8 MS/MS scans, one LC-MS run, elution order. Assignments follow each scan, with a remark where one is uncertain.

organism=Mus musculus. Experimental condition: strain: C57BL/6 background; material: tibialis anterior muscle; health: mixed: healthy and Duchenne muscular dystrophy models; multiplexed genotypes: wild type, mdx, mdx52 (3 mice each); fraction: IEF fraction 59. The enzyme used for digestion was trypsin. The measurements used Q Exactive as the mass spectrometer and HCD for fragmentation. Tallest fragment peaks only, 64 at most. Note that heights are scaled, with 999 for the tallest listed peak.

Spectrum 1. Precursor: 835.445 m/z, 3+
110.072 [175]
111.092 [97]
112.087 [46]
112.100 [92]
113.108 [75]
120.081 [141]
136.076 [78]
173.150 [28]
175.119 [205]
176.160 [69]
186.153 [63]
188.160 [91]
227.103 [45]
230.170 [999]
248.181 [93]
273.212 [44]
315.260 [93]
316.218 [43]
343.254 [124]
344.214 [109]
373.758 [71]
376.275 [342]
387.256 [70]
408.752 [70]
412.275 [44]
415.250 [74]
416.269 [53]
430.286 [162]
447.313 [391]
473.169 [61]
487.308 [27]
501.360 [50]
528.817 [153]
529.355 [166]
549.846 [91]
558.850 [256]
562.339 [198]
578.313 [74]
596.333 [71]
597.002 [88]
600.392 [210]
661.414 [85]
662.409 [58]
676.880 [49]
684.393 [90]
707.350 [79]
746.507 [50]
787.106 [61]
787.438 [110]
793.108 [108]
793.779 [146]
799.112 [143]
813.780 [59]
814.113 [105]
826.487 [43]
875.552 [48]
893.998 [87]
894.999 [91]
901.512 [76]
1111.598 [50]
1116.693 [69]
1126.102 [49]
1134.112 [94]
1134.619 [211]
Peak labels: Y immonium = 136.076 | whole tag = 230.170 | a1 = 315.260 | b1 = 343.254 | y1 = 376.275 | b2-H2O = 412.275 | b2 = 430.286 | a3 = 501.360 | y4(2+) = 528.817 | b3 = 529.355 | b4 = 600.392 | precursor-CH4SO(3+) = 813.780 | precursor-CH4SO(3+) isotope = 814.113 | b6 = 826.487 | y3-H2O = 875.552
Putative peptide: (tmt)-LSVAPEM(ox)DIMDYC(cam)K(tmt)K(tmt) with an M+1 precursor (weak) / (tmt)-LSVAPEMDIM(ox)DYC(cam)K(tmt)K(tmt) with an M+1 precursor (weak)
The site of the modification is ambiguous.

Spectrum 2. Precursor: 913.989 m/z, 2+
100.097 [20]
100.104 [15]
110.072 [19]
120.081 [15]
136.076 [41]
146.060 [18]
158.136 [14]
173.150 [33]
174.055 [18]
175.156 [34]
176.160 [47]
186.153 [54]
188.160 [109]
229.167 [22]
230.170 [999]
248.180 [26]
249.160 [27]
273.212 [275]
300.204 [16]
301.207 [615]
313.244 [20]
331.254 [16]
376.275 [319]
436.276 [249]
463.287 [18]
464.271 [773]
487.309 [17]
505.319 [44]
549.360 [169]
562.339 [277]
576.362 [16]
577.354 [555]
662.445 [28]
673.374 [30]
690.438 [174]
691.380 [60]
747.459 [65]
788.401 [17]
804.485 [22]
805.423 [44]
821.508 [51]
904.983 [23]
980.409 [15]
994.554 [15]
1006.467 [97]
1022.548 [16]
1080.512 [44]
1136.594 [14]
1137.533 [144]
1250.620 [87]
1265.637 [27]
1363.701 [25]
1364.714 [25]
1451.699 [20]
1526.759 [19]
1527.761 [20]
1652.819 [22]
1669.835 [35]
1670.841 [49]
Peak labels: Y immonium = 136.076 | whole tag = 230.170 | a1 = 273.212 | b1 = 301.207 | y1 = 376.275 | a2 = 436.276 | b2 = 464.271 | y2-H2O = 487.309 | y2 = 505.319 | a3 = 549.360 | y3 = 562.339 | b3 = 577.354 | a4 = 662.445 | y4-H2O = 673.374 | b4 = 690.438 | y4 = 691.380 | b5 = 747.459 | y5-NH3 = 788.401 | b6 = 804.485 | y5 = 805.423 | precursor-H2O(2+) = 904.983 | a7 = 994.554 | y6-NH3 = 1006.467 | b7 = 1022.548 | y7 = 1080.512 | b8 = 1136.594 | y8 = 1137.533 | y9 = 1250.620 | b9 = 1265.637 | y10 = 1363.701 | y10 isotope = 1364.714 | b11 = 1451.699 | y11 = 1526.759 | y11 isotope = 1527.761
Putative peptide: (tmt)-AYLLGGW(diox)NEGEK(tmt) (strong)

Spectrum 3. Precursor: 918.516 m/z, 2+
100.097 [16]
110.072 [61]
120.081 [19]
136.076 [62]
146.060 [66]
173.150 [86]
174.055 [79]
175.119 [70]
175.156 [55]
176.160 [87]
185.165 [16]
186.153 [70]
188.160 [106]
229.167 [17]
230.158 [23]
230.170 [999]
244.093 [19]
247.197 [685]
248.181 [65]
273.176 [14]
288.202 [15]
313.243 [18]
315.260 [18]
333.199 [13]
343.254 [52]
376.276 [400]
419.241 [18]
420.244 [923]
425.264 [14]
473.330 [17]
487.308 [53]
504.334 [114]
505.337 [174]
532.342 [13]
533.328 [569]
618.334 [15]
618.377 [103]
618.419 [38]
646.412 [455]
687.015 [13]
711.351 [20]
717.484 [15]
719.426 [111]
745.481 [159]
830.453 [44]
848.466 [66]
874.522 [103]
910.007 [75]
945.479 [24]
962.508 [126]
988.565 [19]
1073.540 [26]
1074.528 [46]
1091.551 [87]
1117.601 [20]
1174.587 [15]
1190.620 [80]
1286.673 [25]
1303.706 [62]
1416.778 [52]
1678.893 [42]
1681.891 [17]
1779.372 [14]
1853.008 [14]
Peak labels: whole tag = 230.170 | EN internal = 244.093 | y1 = 376.276 | b1 = 420.244 | y2-NH3 = 487.308 | y2 = 504.334 | a2 = 505.337 | b2 = 533.328 | y3 = 618.377 | a3 = 618.419 | b3 = 646.412 | a4 = 717.484 | y4 = 719.426 | b4 = 745.481 | y5-H2O = 830.453 | y5 = 848.466 | b5 = 874.522 | precursor-NH3(2+) = 910.007 | y6-NH3 = 945.479 | y6 = 962.508 | b6 = 988.565 | y7-H2O = 1073.540 | y7-NH3 = 1074.528 | y7 = 1091.551 | b7 = 1117.601 | y8 = 1190.620 | y9-NH3 = 1286.673 | y9 = 1303.706 | y10 = 1416.778
Putative peptide: (tmt)-W(kyn)LLVENETNQK(tmt) (strong)

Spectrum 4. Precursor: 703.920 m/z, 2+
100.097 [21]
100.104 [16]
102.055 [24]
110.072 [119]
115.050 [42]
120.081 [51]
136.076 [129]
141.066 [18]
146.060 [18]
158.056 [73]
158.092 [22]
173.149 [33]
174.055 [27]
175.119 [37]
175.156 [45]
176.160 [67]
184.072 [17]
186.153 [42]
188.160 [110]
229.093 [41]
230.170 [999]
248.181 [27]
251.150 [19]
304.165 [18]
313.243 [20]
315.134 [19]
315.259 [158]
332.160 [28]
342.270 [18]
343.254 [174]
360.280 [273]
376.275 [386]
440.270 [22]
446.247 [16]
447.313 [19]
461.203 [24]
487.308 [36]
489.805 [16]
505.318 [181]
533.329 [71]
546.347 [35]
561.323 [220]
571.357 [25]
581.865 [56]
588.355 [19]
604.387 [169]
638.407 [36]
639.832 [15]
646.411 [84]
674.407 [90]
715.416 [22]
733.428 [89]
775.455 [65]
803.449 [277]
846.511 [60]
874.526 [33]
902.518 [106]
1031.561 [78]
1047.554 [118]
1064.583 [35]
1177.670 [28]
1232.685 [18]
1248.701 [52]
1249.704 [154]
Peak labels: E immonium = 102.055 | whole tag = 230.170 | W(diox)L-CO internal = 304.165 | a1 = 315.259 | W(diox)L internal = 332.160 | b1 = 343.254 | y1 = 376.275 | W(diox)LE internal = 461.203 | y2-H2O = 487.308 | y2 = 505.318 | a2 = 533.329 | b2 = 561.323 | y3 = 604.387 | a3 = 646.411 | b3 = 674.407 | y4-H2O = 715.416 | y4 = 733.428 | a4 = 775.455 | b4 = 803.449 | y5 = 846.511 | a5 = 874.526 | b5 = 902.518 | b6 = 1031.561 | y6-NH3 = 1047.554 | y6 = 1064.583
Putative peptide: (tmt)-LW(diox)LEVEK(tmt) (strong)

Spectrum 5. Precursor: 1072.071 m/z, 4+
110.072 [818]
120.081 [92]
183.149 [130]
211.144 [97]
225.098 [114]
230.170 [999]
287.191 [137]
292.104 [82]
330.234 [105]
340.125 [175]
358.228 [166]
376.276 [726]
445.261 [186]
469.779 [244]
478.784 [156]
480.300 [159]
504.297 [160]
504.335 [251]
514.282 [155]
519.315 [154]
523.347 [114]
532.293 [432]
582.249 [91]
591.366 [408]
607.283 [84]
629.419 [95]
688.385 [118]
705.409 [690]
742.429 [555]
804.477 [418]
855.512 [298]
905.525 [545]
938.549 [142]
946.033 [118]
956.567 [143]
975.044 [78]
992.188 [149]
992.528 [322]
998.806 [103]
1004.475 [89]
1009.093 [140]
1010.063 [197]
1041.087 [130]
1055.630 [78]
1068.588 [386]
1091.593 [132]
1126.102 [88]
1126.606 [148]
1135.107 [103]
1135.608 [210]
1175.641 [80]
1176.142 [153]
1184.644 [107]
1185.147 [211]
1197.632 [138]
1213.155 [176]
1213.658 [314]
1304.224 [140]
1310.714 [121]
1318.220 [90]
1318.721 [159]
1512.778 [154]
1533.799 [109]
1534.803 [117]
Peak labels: H immonium = 110.072 | F immonium = 120.081 | PL-CO internal = 183.149 | PL internal = 211.144 | HS internal = 225.098 | whole tag = 230.170 | b1 = 287.191 | a2 = 330.234 | HSD internal = 340.125 | b2 = 358.228 | y1 = 376.276 | b3 = 445.261 | a4 = 504.297 | y2 = 504.335 | b4-H2O = 514.282 | b4 = 532.293 | y3 = 591.366 | y4-NH3 = 688.385 | y4 = 705.409 | b6 = 742.429 | y5 = 804.477 | b7 = 855.512 | y6 = 905.525 | b8-H2O = 938.549 | b14(2+) = 946.033 | b8 = 956.567 | b25(3+) = 992.188 | b25(3+) isotope = 992.528 | b16(2+) = 1010.063 | b9 = 1055.630 | y7 = 1068.588 | b17(2+) = 1091.593 | b18-H2O(2+) = 1126.102 | b18-H2O(2+) isotope = 1126.606 | b18(2+) = 1135.107 | b18(2+) isotope = 1135.608 | b19-H2O(2+) = 1175.641 | b19-H2O(2+) isotope = 1176.142 | b19(2+) = 1184.644 | b19(2+) isotope = 1185.147 | y8 = 1197.632 | b20(2+) = 1213.155 | b20(2+) isotope = 1213.658 | y9 = 1310.714 | b22(2+) = 1318.220 | b22(2+) isotope = 1318.721 | y11 = 1512.778 | b13 = 1533.799 | b13 isotope = 1534.803
Putative peptide: (tmt)-GASSPLITVFTDDK(tmt)GAYSVGPLHSDLEYTVNSQK(tmt) with an M+1 precursor (very strong)

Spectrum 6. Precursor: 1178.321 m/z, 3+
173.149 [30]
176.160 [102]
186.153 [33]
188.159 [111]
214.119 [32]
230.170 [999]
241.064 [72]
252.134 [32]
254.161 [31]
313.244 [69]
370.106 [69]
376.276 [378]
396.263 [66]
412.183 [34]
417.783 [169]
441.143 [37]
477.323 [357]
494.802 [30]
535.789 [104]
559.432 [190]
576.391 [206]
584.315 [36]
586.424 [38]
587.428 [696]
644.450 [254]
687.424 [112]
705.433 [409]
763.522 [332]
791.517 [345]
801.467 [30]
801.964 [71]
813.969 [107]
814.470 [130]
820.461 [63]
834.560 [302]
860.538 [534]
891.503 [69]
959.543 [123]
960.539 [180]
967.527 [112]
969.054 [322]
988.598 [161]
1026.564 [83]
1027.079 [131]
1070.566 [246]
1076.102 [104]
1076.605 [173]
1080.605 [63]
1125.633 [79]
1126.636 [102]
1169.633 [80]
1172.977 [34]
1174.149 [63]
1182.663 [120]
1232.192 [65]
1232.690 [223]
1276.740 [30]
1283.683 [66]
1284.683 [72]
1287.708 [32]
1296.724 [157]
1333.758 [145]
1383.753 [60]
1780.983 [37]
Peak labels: VN internal = 214.119 | whole tag = 230.170 | PGP internal = 252.134 | RP internal = 254.161 | y1 = 376.276 | b3(2+) = 396.263 | y2 = 477.323 | b5(2+) = 535.789 | a1 = 559.432 | y3 = 576.391 | b1 = 587.428 | b2 = 644.450 | y4-H2O = 687.424 | y4 = 705.433 | a3 = 763.522 | b3 = 791.517 | y13(2+) = 813.969 | y13(2+) isotope = 814.470 | y5 = 820.461 | y16-NH3(2+) = 960.539 | y6 = 967.527 | y16(2+) = 969.054 | y17(2+) = 1026.564 | b5 = 1070.566 | y18(2+) = 1076.102 | y18(2+) isotope = 1076.605 | y7 = 1080.605 | y19(2+) = 1125.633 | b6 = 1169.633 | y20-NH3(2+) = 1174.149 | y20(2+) = 1182.663 | y21(2+) = 1232.192 | y9 = 1276.740 | b7 = 1283.683 | b7 isotope = 1284.683 | y22-NH3(2+) = 1287.708 | y10 = 1333.758
Putative peptide: (tmt)-K(tmt)GFC(triox)QVNVVDRPGPPVGPVIFDEVTK(tmt) (strong)

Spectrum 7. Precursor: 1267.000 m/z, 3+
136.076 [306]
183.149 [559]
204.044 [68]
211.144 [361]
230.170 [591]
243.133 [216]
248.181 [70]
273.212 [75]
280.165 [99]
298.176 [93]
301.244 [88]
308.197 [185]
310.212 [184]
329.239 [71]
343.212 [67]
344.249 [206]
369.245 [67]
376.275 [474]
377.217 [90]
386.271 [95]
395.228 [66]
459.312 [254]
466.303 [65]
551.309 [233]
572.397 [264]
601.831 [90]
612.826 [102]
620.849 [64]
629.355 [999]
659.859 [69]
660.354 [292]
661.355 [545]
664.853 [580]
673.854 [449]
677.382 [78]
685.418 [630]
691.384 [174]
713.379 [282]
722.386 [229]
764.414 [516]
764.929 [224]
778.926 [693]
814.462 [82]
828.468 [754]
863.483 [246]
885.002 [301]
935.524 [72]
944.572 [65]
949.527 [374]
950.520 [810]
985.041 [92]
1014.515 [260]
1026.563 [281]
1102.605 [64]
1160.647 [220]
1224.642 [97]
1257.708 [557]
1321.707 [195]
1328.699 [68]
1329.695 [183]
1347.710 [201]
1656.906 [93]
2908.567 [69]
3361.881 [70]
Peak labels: Y immonium = 136.076 | PI-CO internal = 183.149 | PI internal = 211.144 | whole tag = 230.170 | LE internal = 243.133 | SPI-H2O internal = 280.165 | SPI internal = 298.176 | PPI internal = 308.197 | PIV internal = 310.212 | b4(2+) = 343.212 | y1 = 376.275 | b1 = 386.271 | PPIS internal = 395.228 | y2-CH4SO = 459.312 | b8(2+) = 551.309 | b9(2+) = 601.831 | y8(2+) = 612.826 | y9-CH4SO(2+) = 629.355 | y9(2+) = 661.355 | b11-H2O(2+) = 664.853 | b11(2+) = 673.854 | y3-CH4SO = 677.382 | b4 = 685.418 | b12-H2O(2+) = 713.379 | b12(2+) = 722.386 | y4-CH4SO = 764.414 | b13(2+) = 778.926 | b14(2+) = 828.468 | y5-CH4SO = 863.483 | b15(2+) = 885.002 | b16(2+) = 949.527 | b17(2+) = 985.041 | y6 = 1014.515 | b18-H2O(2+) = 1026.563 | y8-CH4SO = 1160.647 | y8 = 1224.642 | y9-CH4SO = 1257.708 | y9 = 1321.707 | b11-H2O = 1328.699 | b11-NH3 = 1329.695
Putative peptide: (tmt)-RLADTSVETGSPIVLEATYSGTPPISVSW(diox)M(ox)K(tmt) (strong)

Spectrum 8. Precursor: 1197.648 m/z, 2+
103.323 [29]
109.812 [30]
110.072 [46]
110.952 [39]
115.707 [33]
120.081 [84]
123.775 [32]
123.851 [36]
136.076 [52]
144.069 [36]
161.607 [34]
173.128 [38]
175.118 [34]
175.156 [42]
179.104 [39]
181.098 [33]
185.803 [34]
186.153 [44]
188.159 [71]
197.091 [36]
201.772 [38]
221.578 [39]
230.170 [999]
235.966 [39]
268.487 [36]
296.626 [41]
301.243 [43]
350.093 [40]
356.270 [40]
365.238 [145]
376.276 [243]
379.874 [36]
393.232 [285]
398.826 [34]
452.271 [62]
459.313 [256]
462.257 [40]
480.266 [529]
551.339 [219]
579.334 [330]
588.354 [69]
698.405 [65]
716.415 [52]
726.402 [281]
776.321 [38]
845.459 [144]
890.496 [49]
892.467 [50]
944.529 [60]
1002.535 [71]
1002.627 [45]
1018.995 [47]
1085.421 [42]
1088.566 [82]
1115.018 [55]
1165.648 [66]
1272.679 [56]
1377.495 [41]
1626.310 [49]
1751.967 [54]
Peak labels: F immonium = 120.081 | Y immonium = 136.076 | whole tag = 230.170 | a1 = 365.238 | y1 = 376.276 | b1 = 393.232 | a2 = 452.271 | y2-CH4SO = 459.313 | b2-H2O = 462.257 | b2 = 480.266 | a3 = 551.339 | b3 = 579.334 | y3-CH4SO = 588.354 | a4 = 698.405 | y4-CH4SO = 716.415 | b4 = 726.402 | y5-CH4SO = 845.459 | y6-CH4SO = 944.529 | b7 = 1088.566 | b9 = 1272.679
Putative peptide: (tmt)-YSVFFQSLAIVEQEM(ox)K(tmt) with an M+1 precursor (moderate)